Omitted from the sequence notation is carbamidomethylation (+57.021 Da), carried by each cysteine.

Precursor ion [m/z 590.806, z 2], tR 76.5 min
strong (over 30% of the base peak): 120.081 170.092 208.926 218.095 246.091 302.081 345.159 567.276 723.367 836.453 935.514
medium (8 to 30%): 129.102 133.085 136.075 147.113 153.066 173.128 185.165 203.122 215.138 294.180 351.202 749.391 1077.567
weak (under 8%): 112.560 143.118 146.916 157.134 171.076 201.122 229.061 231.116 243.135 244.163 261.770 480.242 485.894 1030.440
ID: NMVLGVSEGFK
Probability: 0.99
Modified residues: none; Formula: C52H85N13O16S; Calculated monoisotopic mass: 1179.5958 Da; Matched intensity: 66%; Cleavages seen: 8 of 10; Source protein: Large ribosomal subunit protein uL6 (rplF, A0A3Q8CJL7); Specificity: one end was not made by the enzyme
Annotated peaks: y1 +K 147.113; y2 +F 294.180; y3 +G 351.202; y4 +E 480.242; y5 +S 567.276; y7 +GV 723.367; y8 +L 836.453; y9 +V 935.514; b2 +NM 246.091; b3 +V 345.159; y1-H2O 129.102; b2-NH3 229.061; a2 218.095; int. MV-CO 203.122; int. MV 231.116; immonium F 120.081

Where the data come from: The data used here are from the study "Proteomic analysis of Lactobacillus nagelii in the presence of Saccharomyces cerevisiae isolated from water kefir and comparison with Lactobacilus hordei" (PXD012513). Recorded for this sample: organism: Liquorilactobacillus hordei; strain: TMW 1.1822; material: whole culture cells; treatment: none (single culture); time: 10 hour; medium: water kefir medium. The proteins underwent trypsin digestion. Instrument and fragmentation method: Q Exactive HF, HCD.